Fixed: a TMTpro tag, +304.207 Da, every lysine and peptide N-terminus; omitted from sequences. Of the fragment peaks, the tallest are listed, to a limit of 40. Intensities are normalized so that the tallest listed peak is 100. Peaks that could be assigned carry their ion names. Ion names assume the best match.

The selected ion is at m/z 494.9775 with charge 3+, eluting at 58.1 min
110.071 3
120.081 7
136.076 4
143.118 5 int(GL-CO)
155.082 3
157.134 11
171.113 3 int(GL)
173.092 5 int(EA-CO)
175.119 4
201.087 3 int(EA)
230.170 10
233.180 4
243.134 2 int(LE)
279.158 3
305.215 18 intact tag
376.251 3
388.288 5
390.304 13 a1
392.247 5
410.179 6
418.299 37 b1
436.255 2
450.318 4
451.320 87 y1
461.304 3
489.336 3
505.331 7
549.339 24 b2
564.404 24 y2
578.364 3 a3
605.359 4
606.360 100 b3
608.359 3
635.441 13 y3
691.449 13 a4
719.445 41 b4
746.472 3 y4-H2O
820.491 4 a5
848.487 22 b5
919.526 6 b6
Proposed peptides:
1. LMGLEALK: 0.99
Modified residues: only the fixed ones; Mass error: -2.0 ppm; Intensity explained: 82%; Bonds covered: 7 of 7; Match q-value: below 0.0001; From protein: T-complex protein 1 subunit epsilon (CCT5, P48643); Observed mass: 1481.911 Da; Residues the ladder does not order: none

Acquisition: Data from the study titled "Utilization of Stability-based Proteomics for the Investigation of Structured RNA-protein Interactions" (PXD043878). Taxon: Homo sapiens. Recorded for this sample: strain: LNCaP; material: nuclear lysate. Proteins were proteolysed with trypsin. Instrument: Orbitrap Exploris 480; fragmentation: HCD.